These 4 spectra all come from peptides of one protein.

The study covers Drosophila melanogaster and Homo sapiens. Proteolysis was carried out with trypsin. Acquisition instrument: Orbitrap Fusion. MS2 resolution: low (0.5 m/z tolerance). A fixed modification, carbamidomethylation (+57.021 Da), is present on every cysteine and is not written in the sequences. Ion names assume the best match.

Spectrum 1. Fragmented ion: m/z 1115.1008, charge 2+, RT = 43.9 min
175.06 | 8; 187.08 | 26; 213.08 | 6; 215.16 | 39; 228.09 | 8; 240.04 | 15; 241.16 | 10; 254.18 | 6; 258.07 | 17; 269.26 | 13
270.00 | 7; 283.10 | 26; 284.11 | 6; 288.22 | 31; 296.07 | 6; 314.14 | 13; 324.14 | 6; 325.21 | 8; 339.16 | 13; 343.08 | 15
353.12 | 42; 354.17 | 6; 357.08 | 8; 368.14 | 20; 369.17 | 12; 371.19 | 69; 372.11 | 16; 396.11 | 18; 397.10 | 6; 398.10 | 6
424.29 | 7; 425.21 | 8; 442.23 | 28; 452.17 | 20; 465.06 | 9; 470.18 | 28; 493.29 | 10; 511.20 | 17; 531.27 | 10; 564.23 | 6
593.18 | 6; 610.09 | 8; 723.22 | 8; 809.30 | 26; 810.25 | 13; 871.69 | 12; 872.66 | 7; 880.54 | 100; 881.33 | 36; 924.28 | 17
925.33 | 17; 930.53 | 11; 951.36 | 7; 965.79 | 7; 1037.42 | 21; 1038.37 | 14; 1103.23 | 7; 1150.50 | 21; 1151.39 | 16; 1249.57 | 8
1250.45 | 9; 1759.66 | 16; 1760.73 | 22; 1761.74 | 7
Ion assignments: 175.06 -> y1 +R | 288.22 -> y2 +L | 531.27 -> y4 +QD | 809.30 -> y6 +FM | 924.28 -> y7 +D | 1037.42 -> y8 +L | 1150.50 -> y9 +L | 1249.57 -> y10 +V | 880.54 -> y15^2 | 215.16 -> b2 +TL | 314.14 -> b3 +V | 371.19 -> b4 +G | 470.18 -> b5 +V | 270.00 -> y2-18 | 296.07 -> b3-18 | 353.12 -> b4-18 | 452.17 -> b5-18 | 187.08 -> a2 | 343.08 -> a4 | 442.23 -> a5 | 354.17 -> b4-18 isotope | 372.11 -> b4 isotope | 810.25 -> y6 isotope | 1038.37 -> y8 isotope | 1151.39 -> y9 isotope
Best candidate: TLVGVPGQLDVLLDFMQDLR (very high)

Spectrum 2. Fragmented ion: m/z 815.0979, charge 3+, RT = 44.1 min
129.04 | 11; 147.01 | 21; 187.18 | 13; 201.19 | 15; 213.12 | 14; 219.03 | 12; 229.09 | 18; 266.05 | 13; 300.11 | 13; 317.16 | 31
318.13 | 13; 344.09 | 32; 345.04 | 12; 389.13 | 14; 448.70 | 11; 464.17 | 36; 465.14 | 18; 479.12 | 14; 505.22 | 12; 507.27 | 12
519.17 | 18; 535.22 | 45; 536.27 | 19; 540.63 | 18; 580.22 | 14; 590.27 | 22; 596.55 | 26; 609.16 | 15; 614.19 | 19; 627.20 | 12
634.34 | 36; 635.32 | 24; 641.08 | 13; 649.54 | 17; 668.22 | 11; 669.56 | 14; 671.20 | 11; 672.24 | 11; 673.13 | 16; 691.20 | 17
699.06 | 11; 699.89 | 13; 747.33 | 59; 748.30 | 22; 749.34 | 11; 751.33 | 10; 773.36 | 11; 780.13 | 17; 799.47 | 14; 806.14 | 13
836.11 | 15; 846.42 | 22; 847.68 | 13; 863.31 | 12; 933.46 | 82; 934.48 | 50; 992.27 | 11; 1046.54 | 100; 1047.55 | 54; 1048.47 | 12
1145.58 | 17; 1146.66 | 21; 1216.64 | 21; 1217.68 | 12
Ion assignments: 147.01 -> y1 +K | 317.16 -> y3 +GL | 464.17 -> y4 +F | 535.22 -> y5 +A | 634.34 -> y6 +V | 747.33 -> y7 +L | 846.42 -> y8 +V | 933.46 -> y9 +S | 1046.54 -> y10 +L | 1145.58 -> y11 +V | 1216.64 -> y12 +A | 229.09 -> b2 +LD | 344.09 -> b3 +D | 780.13 -> b7 | 614.19 -> b11^2 | 799.47 -> b15^2 | 129.04 -> y1-18 | 300.11 -> y3-17 | 691.20 -> b6-18 | 863.31 -> b8-18 | 992.27 -> b9-17 | 479.12 -> a4 | 536.27 -> y5 isotope | 748.30 -> y7 isotope | 934.48 -> y9 isotope | 1047.55 -> y10 isotope | 1217.68 -> y12 isotope
Best candidate: LDDYTTATQAM[+15.9949]AVLSVLVAFGLK (very high)

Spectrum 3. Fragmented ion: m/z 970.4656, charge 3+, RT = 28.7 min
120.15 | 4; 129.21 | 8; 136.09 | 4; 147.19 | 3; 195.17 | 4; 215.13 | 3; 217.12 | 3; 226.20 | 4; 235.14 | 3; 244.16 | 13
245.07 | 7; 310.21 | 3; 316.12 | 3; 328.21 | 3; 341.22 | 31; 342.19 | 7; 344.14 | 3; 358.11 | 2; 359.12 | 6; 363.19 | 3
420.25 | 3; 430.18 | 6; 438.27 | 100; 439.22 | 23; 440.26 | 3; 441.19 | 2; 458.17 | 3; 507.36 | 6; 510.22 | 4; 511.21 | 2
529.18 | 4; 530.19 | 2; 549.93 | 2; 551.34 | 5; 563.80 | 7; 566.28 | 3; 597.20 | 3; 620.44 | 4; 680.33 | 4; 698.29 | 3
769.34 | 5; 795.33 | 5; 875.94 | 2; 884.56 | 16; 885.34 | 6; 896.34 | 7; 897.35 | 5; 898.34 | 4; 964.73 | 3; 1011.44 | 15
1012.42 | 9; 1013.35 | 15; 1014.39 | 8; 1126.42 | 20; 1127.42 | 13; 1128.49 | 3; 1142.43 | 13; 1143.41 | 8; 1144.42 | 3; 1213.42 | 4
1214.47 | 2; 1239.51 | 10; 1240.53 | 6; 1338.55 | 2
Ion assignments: 147.19 -> y1 +K | 244.16 -> y2 +P | 341.22 -> y3 +P | 438.27 -> y4 +P | 551.34 -> y5 +L | 795.33 -> y7 +DE | 896.34 -> y8 +T | 1011.44 -> y9 +D | 1142.43 -> y10 +M | 1213.42 -> y11 +A | 363.19 -> b3 +KYA | 510.22 -> b4 +F | 597.20 -> b5 +S | 698.29 -> b6 +T | 769.34 -> b7 +A | 1013.35 -> b9 +ED | 1126.42 -> b10 +L | 563.80 -> b10^2 | 1239.51 -> b11 +I | 620.44 -> b11^2 | 1338.55 -> b12 +V | 884.56 -> b16^2 | 420.25 -> y4-18 | 120.15 -> imm. F | 136.09 -> imm. Y | 439.22 -> y4 isotope | 897.35 -> y8 isotope | 1012.42 -> y9 isotope | 1014.39 -> b9 isotope | 1127.42 -> b10 isotope | 1143.41 -> y10 isotope | 1214.47 -> y11 isotope | 1240.53 -> b11 isotope
Best candidate: KYAFSTAEDLIVDENAMDTDELPPPK (very high)

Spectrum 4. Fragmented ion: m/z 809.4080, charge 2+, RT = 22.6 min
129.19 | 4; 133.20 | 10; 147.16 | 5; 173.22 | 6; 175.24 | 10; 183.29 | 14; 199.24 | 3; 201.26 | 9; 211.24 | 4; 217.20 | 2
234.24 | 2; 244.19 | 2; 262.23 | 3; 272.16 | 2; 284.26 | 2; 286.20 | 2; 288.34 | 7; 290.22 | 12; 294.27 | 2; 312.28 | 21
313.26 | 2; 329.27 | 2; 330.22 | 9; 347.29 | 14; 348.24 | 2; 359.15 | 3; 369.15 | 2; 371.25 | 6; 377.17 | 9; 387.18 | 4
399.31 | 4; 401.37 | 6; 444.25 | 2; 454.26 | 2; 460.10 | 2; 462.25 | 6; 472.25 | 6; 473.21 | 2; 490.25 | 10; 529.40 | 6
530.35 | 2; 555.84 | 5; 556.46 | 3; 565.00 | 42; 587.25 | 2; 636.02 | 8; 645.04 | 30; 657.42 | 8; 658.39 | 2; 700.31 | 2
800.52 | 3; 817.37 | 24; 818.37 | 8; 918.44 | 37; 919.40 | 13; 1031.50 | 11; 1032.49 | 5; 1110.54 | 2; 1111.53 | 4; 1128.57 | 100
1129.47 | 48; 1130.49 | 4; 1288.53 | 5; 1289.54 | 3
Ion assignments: 175.24 -> y1 +R | 288.34 -> y2 +L | 401.37 -> y3 +L | 529.40 -> y4 +Q | 657.42 -> y5 +Q | 817.37 -> y6 +C | 918.44 -> y7 +T | 1031.50 -> y8 +L | 1128.57 -> y9 +P | 565.00 -> y9^2 | 1288.53 -> y10 +C | 645.04 -> y10^2 | 201.26 -> b2 +LS | 330.22 -> b3 +E | 490.25 -> b4 +C | 587.25 -> b5 +P | 700.31 -> b6 +L | 1110.54 -> y9-18 | 1111.53 -> y9-17 | 183.29 -> b2-18 | 312.28 -> b3-18 | 472.25 -> b4-18 | 173.22 -> a2 | 462.25 -> a4 | 473.21 -> b4-18 isotope | 530.35 -> y4 isotope | 658.39 -> y5 isotope | 818.37 -> y6 isotope | 919.40 -> y7 isotope | 1032.49 -> y8 isotope | 1129.47 -> y9 isotope | 1289.54 -> y10 isotope
Best candidate: LSECPLTCQQLLR (very high)

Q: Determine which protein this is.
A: Integrator complex subunit 7 (defl, Q9VT41, Drosophila melanogaster).

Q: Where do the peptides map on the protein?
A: TLVGVPGQLDVLLDFMQDLR (247-266), LSECPLTCQQLLR (320-332), LDDYTTATQAMAVLSVLVAFGLK (349-371), KYAFSTAEDLIVDENAMDTDELPPPK (465-490).

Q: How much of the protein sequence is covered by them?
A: Residues covered: 82; residues in the protein: 1001; coverage: 8%.